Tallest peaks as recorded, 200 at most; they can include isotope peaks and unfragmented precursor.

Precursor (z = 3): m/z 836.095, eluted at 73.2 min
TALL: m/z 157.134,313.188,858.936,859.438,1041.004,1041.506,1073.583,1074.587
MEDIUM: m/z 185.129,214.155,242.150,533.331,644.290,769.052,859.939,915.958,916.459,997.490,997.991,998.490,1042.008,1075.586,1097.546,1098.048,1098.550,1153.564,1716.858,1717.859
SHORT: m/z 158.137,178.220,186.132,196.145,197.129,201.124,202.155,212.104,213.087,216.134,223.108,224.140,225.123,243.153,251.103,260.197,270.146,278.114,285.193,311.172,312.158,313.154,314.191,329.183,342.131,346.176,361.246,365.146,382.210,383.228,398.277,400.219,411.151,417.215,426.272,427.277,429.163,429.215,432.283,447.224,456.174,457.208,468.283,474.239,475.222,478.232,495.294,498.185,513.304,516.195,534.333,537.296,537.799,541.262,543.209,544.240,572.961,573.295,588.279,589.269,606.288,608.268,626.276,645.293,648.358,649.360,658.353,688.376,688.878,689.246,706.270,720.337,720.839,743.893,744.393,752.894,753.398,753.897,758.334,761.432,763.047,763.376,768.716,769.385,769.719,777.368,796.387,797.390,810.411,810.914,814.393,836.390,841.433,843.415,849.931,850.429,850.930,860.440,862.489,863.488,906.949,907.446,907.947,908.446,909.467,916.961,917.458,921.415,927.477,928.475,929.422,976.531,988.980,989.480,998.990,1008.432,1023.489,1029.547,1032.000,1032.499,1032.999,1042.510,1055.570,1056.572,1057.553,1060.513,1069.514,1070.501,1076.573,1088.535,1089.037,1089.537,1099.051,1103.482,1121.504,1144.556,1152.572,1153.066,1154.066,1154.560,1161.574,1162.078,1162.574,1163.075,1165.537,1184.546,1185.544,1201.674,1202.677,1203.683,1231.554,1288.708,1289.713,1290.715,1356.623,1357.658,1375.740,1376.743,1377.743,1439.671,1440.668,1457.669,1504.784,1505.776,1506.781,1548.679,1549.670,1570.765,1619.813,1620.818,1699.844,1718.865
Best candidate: AIQLSYNPDESSKPNTIDTATLK
Chance of being right: 0.99
Could also be: none close
Modifications: none; Chemical formula: C108H176N28O40; Share of listed intensity explained: 85%; Backbone bonds with an ion: 19 of 22; Residues the ladder does not order: A1-I2, T16-I17, L22-K23
Peak assignments: a2 (157.134) | a2 iso1 (158.137) | b2 (185.129) | b2 iso1 (186.132) | internal LS (201.124) | internal NP (212.104) | internal PD (213.087) | internal IQ-28 (214.155) | internal SK (216.134) | internal SY-28 (223.108) | internal IQ (242.150) | internal IQ iso1 (243.153) | internal SY (251.103) | y2 (260.197) | internal YN (278.114) | a3 (285.193) | internal QLS-18 (311.172) | b3 (313.188) | b3 iso1 (314.191) | internal QLS (329.183) | internal PDE (342.131) | y3 (361.246) | internal SYN (365.146) | a4 (398.277) | internal SSKP (400.219) | b4 (426.272) | b4 iso1 (427.277) | internal PDES (429.163) | y4 (432.283) | internal NPDE (456.174) | internal LSYN (478.232) | b5-18 (495.294) | b5 (513.304) | internal PDESS (516.195) | y5 (533.331) | y5 iso1 (534.333) | y10^2 (537.296) | y10^2 iso1 (537.799) | internal PNTID (541.262) | internal PDESSK (644.290) | internal PDESSK iso1 (645.293) | y6 (648.358) | y6 iso1 (649.360) | b6-18 (658.353) | y13^2 (688.376) | y13^2 iso1 (688.878) | y14-18^2 (743.893) | y14-18^2 iso1 (744.393) | y14^2 (752.894) | y14^2 iso1 (753.398) | y14^2 iso2 (753.897) | y15^2 (810.411) | y15^2 iso1 (810.914) | y16-18^2 (849.931) | y16-18^2 iso1 (850.429) | y16-18^2 iso2 (850.930) | y16^2 (858.936) | y16^2 iso1 (859.438) | y16^2 iso2 (859.939) | y16^2 iso3 (860.440) | y8 (862.489) | y8 iso1 (863.488) | y17-18^2 (906.949) | y17-17^2 (907.446) | y17-17^2 iso1 (907.947) | y17-17^2 iso2 (908.446) | y17^2 (915.958) | y17^2 iso1 (916.459) | y17^2 iso2 (916.961) | y17^2 iso3 (917.458) | y9 (976.531) | y18-17^2 (988.980) | y18-17^2 iso1 (989.480) | y18^2 (997.490) | y18^2 iso1 (997.991) | y18^2 iso2 (998.490) | y18^2 iso3 (998.990) | y19-18^2 (1032.000) | y19-18^2 iso1 (1032.499) | y19-18^2 iso2 (1032.999) | y19^2 (1041.004) | y19^2 iso1 (1041.506) | y19^2 iso2 (1042.008) | y19^2 iso3 (1042.510) | y10-18 (1055.570) | y10-18 iso1 (1056.572) | y10 (1073.583) | y10 iso1 (1074.587) | y10 iso2 (1075.586) | y20-18^2 (1088.535) | y20-18^2 iso1 (1089.037) | y20-18^2 iso2 (1089.537) | y20^2 (1097.546) | y20^2 iso1 (1098.048) | y20^2 iso2 (1098.550) | y20^2 iso3 (1099.051) | y21-18^2 (1152.572) | y21-17^2 (1153.066) | y21-17^2 iso1 (1153.564) | y21-17^2 iso2 (1154.066) | y21-17^2 iso3 (1154.560) | y21^2 (1161.574) | y21^2 iso1 (1162.078) | y21^2 iso2 (1162.574) | y21^2 iso3 (1163.075) | y11 (1201.674) | y11 iso1 (1202.677) | y11 iso2 (1203.683) | y12 (1288.708) | y12 iso1 (1289.713) | y12 iso2 (1290.715) | y13 (1375.740) | y13 iso1 (1376.743) | y13 iso2 (1377.743) | y14 (1504.784) | y14 iso1 (1505.776) | y14 iso2 (1506.781) | y15 (1619.813) | y15 iso1 (1620.818) | y16-17 (1699.844) | y16 (1716.858) | y16 iso1 (1717.859) | y16 iso2 (1718.865)

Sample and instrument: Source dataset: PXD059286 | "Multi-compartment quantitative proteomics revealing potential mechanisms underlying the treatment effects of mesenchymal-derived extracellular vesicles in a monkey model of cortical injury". The sample was obtained from Macaca mulatta. Conditions of this sample: material: depleted plasma; health: cortical injury of primary motor cortex; time: 14 days after injury (before second infusion). Cleaved with trypsin. Mass spectrometer Orbitrap Fusion Lumos, fragmentation HCD.